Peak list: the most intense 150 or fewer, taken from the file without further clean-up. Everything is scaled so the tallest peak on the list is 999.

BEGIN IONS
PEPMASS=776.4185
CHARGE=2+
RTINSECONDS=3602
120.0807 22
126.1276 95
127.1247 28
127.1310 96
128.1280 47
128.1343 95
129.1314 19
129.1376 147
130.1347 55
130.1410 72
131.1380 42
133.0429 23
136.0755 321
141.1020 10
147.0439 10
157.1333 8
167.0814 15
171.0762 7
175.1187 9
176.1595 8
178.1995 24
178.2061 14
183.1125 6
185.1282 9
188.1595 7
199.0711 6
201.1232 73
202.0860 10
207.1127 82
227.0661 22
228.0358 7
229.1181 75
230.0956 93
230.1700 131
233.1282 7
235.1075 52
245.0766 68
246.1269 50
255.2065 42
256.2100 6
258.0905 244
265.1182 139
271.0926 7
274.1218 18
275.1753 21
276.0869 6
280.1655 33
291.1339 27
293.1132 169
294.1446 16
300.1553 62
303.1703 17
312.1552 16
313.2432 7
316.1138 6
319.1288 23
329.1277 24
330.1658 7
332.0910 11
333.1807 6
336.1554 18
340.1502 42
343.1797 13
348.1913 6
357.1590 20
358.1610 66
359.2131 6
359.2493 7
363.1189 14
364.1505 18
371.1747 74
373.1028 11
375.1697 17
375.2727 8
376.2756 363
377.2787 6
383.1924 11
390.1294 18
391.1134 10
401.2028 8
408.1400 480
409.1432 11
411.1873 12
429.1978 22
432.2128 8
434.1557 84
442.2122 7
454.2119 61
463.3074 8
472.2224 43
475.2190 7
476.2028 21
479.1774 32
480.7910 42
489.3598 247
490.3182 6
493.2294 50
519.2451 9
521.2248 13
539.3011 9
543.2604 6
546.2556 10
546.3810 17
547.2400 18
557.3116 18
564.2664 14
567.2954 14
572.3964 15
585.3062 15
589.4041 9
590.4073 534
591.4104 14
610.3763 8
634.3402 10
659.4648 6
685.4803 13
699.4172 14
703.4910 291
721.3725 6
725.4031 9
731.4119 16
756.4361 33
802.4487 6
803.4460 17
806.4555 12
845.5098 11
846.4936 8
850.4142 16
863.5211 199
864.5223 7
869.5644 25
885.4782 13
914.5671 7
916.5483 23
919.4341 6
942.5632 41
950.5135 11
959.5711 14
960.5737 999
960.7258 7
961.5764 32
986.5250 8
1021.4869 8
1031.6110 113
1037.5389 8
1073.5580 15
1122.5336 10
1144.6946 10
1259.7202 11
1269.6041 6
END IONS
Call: YEDLAPC[+57.0215]ITLK[+229.1629]
How sure: confident, 99%
Modifications: carbamidomethylation on C7 and a TMT 6/10/11-plex tag on K11
Explained intensity: 82%
Bonds covered: 9 of 10
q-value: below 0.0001
From protein: Tripeptidyl-peptidase 2 (Tpp2, Q64514)
Protein's organism: Mus musculus
Observed mass: 1550.822 Da
Peak labels:
y1	376.2756
y2	489.3598
y3	590.4073
y4	703.4910
y5	863.5211
y6	960.5737
y6++	480.7910
y7	1031.6110
y8	1144.6946
y9	1259.7202
b2	293.1132
b3	408.1400
b4	521.2248
y1-NH3	359.2493
y3-H2O	572.3964
y4-H2O	685.4803
y5-H2O	845.5098
y5-NH3	846.4936
y6-H2O	942.5632
b3-H2O	390.1294
a2	265.1182
a4	493.2294
int(LA-CO)	157.1333
int(LA)	185.1282
int(DL-CO)	201.1232
int(ED-H2O)	227.0661
int(DL)	229.1181
int(PC[+57.0215]-CO)	230.0956
int(ED)	245.0766
int(C[+57.0215]I-CO)	246.1269
int(PC[+57.0215])	258.0905
int(C[+57.0215]I)	274.1218
int(DLA)	300.1553
int(APC[+57.0215])	329.1277
int(EDL-H2O)	340.1502
int(C[+57.0215]IT-H2O)	357.1590
int(EDL)	358.1610
int(PC[+57.0215]I)	371.1747
int(C[+57.0215]IT)	375.1697
int(EDLA)	429.1978
int(LAPC[+57.0215])	442.2122
int(PC[+57.0215]IT)	472.2224
int(PC[+57.0215]ITL)	585.3062
imm C(cam)	133.0429
imm Y	136.0755
tag ion	230.1700
reporter	126.1276
reporter	127.1247
reporter	127.1310
reporter	128.1280
reporter	128.1343
reporter	129.1314
reporter	129.1376
reporter	130.1347
reporter	130.1410
reporter	131.1380
y1 iso1	377.2787
b3 iso1	409.1432
y3 iso1	591.4104
y5 iso1	864.5223
y6 iso1	961.5764

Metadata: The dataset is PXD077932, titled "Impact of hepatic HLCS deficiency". The sample under study is from Mus musculus. Recorded for this sample: run type: fraction series; material: liver; genotype: Hlcs floxed; time: 24 h fasted; tmt mix: eGFP-injected control and iCre-injected Hlcs liver knockout; fraction: 14. Proteins were cut into peptides with trypsin. The spectra come from Orbitrap Fusion Lumos, and fragmentation was by HCD.